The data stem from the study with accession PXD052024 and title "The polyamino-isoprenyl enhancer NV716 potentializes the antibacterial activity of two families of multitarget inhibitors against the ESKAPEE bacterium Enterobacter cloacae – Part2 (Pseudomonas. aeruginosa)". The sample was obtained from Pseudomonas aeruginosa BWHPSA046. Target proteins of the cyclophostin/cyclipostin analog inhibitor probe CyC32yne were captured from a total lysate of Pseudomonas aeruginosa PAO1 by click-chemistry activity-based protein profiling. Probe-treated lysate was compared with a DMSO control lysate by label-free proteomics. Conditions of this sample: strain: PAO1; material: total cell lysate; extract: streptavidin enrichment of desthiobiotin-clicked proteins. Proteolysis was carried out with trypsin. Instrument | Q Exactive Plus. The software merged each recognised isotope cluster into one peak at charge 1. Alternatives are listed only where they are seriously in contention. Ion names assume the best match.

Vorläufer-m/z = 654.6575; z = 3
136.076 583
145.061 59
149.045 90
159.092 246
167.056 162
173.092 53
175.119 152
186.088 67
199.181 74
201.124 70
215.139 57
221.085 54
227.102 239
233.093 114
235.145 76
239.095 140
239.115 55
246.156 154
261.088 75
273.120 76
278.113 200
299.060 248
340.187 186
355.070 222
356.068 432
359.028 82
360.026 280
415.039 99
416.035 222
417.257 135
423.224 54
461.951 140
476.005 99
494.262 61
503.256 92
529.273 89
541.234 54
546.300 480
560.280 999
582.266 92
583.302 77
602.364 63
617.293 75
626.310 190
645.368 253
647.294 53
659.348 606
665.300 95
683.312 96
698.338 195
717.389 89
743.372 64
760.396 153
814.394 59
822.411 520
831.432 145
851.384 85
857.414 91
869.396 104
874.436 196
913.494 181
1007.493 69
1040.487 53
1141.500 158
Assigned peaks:
* 136.076 = immonium Y
* 546.300 = y4
* 645.368 = y5
* 278.113 = b2
* 874.436 = y7
* 340.187 = internal PEI
* 246.156 = y2
* 760.396 = y6
* 175.119 = y1
* 417.257 = y3
* 857.414 = y7-17
* 529.273 = y4-17
* 617.293 = b5
* 261.088 = b2-17
* 743.372 = y6-17
* 494.262 = y8^2
What it could be:
- YNPEITAADLNDVEK(+43.01)AR (prob. 90%)
Formula: C83H132N24O31
Share of listed intensity explained: 28%
Backbone bonds with an ion: 10 of 16
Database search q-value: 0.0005
Source protein: Lysine--tRNA ligase (lysS, Q9HXU0)
Protein positions: 332-348
Organism: Pseudomonas aeruginosa
Precursor neutral mass: 1960.951 Da